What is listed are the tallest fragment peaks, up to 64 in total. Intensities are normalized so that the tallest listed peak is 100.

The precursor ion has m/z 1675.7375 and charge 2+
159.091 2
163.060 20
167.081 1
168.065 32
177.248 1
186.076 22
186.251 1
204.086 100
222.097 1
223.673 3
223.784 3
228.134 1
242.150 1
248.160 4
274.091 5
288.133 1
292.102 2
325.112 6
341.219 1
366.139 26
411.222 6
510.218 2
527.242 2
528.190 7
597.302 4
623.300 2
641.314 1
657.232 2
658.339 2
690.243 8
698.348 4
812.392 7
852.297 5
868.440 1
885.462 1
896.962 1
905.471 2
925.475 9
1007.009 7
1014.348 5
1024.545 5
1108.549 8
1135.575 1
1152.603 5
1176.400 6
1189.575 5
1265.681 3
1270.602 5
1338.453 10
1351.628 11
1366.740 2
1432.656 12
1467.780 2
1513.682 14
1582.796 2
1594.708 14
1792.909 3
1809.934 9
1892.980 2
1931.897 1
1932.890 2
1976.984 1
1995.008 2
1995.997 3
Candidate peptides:
1. LNDTTLQVLNTWYTK, glycosylated (about 1541 Da of glycan, composition uncertain) | fairly high
Observed mass: 3349.460 Da
Fragment assignments: y2 at 248.16, y3 at 411.22, y4 at 597.30, y5 at 698.35, y6 at 812.39, y7 at 925.48, y8 at 1024.55, y9 at 1152.60, y10 at 1265.68, y11 at 1366.74, y12 at 1467.78, y13 at 1582.80, b2 at 228.13, b6 at 658.34, b8 at 885.46, y9-NH3 at 1135.58, b5-H2O at 527.24, b6-NH3 at 641.31, b8-NH3 at 868.44, ox HexNAc-2H2O at 168.07, ox HexNAc-H2O at 186.08, ox HexNAc at 204.09, ox HexHexNAc at 366.14, ox Hex2HexNAc at 528.19, Y0²⁺ at 905.47, Y1²⁺ at 1007.01, Y2²⁺ at 1108.55, Y3²⁺ at 1189.58, Y4²⁺ at 1270.60, Y5²⁺ at 1351.63, Y0 at 1809.93, int(LQ) at 242.15, int(TW) at 288.13, int(LQV) at 341.22, imm. W at 159.09

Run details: Proteins were proteolysed with trypsin. Fragmentation: HCD.